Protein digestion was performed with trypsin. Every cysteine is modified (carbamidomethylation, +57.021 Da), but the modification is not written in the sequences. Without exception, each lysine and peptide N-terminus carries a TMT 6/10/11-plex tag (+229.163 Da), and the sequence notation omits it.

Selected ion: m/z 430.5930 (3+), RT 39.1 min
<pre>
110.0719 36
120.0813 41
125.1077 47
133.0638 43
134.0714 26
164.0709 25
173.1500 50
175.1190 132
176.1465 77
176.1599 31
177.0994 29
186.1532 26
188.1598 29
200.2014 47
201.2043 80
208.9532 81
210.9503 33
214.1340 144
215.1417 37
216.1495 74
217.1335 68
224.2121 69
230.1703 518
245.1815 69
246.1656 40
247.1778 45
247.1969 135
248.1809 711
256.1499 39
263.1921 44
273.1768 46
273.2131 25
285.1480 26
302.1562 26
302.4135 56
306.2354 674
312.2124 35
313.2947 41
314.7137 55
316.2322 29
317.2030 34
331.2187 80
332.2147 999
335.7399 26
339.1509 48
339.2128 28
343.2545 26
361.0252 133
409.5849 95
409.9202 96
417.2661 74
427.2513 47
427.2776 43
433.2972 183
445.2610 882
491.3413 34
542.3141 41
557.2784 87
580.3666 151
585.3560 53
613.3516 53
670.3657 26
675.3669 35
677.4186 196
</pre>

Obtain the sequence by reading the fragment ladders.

Given a precursor m/z of 430.5930 and a charge of 3+, the neutral mass equals 1288.757 Da.

y ions, from the C-terminus, starting at water plus a proton (19.018):
y2 433.2972: +414.2794 = perhaps G + K(+229.16) (order unknown)
y3 580.3666: +147.0694 = F
y4 677.4186: +97.0520 = P
From the last y ion up to MH+: 612.35 = a gap, not read here

b ladder as read from the N-terminus, with a proton (1.007) as the base:
b1 331.2187: +330.2114 = T with the terminal +229.16
b2 445.2610: +114.0423 = N
b3 542.3141: +97.0531 = P
b4 613.3516: +71.0375 = A

Reading, N- to C-terminus: TNPAPF<414.2794> (unresolved stretches are given as masses).

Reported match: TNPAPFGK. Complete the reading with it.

414.2794 Da is GK(+229.16), whose residues add up to 414.279.
Calculated mass 1288.755 Da; observed 1288.757 Da.

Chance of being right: 0.99
Fragment annotation: 433.2972 (y2) | 580.3666 (y3) | 677.4186 (y4) | 339.2128 (y4 2+) | 331.2187 (b1) | 445.2610 (b2) | 542.3141 (b3) | 613.3516 (b4) | 427.2513 (b2-H2O) | 417.2661 (a2) | 585.3560 (a4) | 120.0813 (Imm-F) | 230.1703 (intact tag)